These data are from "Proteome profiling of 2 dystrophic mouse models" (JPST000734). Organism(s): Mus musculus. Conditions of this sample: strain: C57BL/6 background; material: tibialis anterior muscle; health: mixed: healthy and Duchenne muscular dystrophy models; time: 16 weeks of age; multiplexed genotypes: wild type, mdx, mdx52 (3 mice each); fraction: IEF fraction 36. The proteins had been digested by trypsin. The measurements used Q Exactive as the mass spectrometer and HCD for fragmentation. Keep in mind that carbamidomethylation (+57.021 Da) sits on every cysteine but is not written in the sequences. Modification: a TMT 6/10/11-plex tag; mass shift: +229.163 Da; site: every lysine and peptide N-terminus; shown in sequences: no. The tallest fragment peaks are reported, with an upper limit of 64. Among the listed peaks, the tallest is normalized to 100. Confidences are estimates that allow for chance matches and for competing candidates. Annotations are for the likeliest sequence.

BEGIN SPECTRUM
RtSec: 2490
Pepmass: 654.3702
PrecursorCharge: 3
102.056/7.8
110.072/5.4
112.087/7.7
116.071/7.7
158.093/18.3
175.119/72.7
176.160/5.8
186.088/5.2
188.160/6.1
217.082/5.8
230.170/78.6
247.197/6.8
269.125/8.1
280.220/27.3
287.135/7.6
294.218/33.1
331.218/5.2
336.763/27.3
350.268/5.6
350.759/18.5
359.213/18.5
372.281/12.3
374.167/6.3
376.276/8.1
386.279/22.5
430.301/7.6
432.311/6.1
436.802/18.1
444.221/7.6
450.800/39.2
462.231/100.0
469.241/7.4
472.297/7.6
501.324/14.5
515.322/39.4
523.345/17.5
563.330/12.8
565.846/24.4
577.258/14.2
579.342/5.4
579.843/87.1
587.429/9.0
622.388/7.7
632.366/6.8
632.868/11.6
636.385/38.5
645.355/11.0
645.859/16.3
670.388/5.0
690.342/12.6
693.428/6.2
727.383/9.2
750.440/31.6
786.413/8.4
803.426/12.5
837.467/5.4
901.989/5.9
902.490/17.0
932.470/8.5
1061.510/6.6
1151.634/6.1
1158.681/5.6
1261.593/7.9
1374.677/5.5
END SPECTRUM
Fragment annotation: 175.119 -> y1 +R | 462.231 -> y4 +ASE | 577.258 -> y5 +D | 690.342 -> y6 +L | 803.426 -> y7 +L | 932.470 -> y8 +E | 1061.510 -> y9 +Q[+0.9840] | 1261.593 -> y11 +AE | 1374.677 -> y12 +I | 587.429 -> b1 +K | 294.218 -> b1++ | 350.759 -> b2++ +I | 386.279 -> b3++ +A | 450.800 -> b4++ +E | 515.322 -> b5++ +Q[+0.9840] | 1158.681 -> b6 +E | 579.843 -> b6++ | 636.385 -> b7++ +L | 750.440 -> b9++ +LD | 158.093 -> y1-NH3 | 287.135 -> y2-NH3 | 374.167 -> y3-NH3 | 444.221 -> y4-H2O | 217.082 -> internal-SE | 102.056 -> imm. E | 112.087 -> imm. R-NH3 | 230.170 -> intact tag
Possible sequences:
1) KIAEQ[+0.9840]ELLDASER [99%]
Formula: C79[13C]8H147N19[15N]2O29
Calculated monoisotopic mass: 1960.0883 Da
Mass error: +0.3 ppm
Bonds covered: 10 of 12